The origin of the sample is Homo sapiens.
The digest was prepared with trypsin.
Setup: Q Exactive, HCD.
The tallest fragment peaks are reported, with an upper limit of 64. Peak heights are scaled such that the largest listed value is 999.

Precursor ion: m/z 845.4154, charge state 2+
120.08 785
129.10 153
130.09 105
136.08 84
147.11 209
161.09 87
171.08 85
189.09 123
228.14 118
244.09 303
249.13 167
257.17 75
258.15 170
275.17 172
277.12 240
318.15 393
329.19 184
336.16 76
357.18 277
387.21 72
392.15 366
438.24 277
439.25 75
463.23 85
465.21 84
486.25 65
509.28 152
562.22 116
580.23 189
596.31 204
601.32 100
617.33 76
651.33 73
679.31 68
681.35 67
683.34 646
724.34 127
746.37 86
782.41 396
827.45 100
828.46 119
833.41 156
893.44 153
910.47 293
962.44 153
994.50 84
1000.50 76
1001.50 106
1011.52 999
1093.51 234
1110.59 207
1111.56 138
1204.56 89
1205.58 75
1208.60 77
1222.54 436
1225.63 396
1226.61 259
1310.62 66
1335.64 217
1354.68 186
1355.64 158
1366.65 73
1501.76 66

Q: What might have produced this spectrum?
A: STFEDVTQVSSAYQK - 99%

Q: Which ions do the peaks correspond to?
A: 120.08 = F immonium | 129.10 = y1-H2O | 130.09 = y1-NH3 | 136.08 = Y immonium | 147.11 = y1 | 161.09 = a2 | 171.08 = b2-H2O | 189.09 = b2 | 228.14 = internal QV | 249.13 = internal TF | 258.15 = y2-NH3 | 275.17 = y2 | 277.12 = internal FE | 318.15 = b3-H2O | 329.19 = internal VTQ | 336.16 = b3 | 392.15 = internal FED | 438.24 = y3 | 509.28 = y4 | 562.22 = b5-H2O | 580.23 = b5 | 596.31 = y5 | 683.34 = y6 | 782.41 = y7 | 893.44 = y8-NH3 | 910.47 = y8 | 994.50 = y9-NH3 | 1011.52 = y9 | 1110.59 = y10 | 1208.60 = y11-NH3 | 1225.63 = y11 | 1354.68 = y12